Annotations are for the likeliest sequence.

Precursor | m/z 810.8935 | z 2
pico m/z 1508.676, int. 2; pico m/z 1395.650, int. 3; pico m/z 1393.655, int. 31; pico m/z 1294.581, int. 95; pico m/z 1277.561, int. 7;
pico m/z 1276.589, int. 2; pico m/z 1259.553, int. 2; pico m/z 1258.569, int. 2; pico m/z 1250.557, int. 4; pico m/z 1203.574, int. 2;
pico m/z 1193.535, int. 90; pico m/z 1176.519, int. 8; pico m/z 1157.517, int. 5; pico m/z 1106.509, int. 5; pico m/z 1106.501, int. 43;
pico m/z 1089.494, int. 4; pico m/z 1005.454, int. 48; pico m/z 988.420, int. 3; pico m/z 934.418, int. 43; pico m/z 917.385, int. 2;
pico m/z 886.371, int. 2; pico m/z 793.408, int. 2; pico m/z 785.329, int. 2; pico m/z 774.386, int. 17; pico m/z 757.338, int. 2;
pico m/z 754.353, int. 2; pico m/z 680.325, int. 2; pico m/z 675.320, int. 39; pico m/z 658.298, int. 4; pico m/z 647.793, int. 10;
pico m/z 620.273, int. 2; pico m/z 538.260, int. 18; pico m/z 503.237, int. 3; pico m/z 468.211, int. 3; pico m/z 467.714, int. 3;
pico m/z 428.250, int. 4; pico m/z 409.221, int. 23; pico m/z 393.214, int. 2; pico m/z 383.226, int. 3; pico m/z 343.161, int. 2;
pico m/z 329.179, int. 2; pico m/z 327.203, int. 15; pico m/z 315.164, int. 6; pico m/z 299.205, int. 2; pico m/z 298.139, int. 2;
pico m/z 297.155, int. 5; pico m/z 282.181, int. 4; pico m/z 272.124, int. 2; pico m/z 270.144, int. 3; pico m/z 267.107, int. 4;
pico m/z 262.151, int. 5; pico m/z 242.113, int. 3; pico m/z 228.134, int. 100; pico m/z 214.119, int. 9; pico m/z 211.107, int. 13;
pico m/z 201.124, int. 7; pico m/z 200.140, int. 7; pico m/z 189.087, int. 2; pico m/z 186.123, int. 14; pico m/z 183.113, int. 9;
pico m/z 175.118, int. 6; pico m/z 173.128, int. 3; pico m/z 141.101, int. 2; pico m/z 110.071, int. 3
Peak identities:
175.118,y1 +R
262.151,y2 +S
409.221,y3 +F
538.260,y4 +E
675.320,y5 +H
774.386,y6 +V
934.418,y7 +C[+57.0215]
467.714,y7++
1005.454,y8 +A
503.237,y8++
1106.501,y9 +T
1193.535,y10 +S
1294.581,y11 +T
647.793,y11++
1393.655,y12 +V
754.353,y13++ +N
228.134,b2 +IN
327.203,b3 +V
428.250,b4 +T
680.325,b12++
658.298,y5-NH3
917.385,y7-NH3
988.420,y8-NH3
1176.519,y10-NH3
1277.561,y11-NH3
211.107,b2-NH3
200.140,a2
299.205,a3
173.128,int. VT-CO
183.113,int. VT-H2O
186.123,int. NV-CO
189.087,int. TS
201.124,int. VT
214.119,int. NV
267.107,int. HE
297.155,int. NVT-H2O
315.164,int. NVT
110.071,immonium H
Call: INVTSTAC[+57.0215]VHEFSR
Posterior probability: 0.99
Molecular formula: C68H109N21O23S
Precursor error: -0.1 ppm
Intensity explained: 91%
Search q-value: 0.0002
Order not shown by the fragments: none

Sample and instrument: The digestion used trypsin. The mass spectrometer was Orbitrap Fusion Lumos.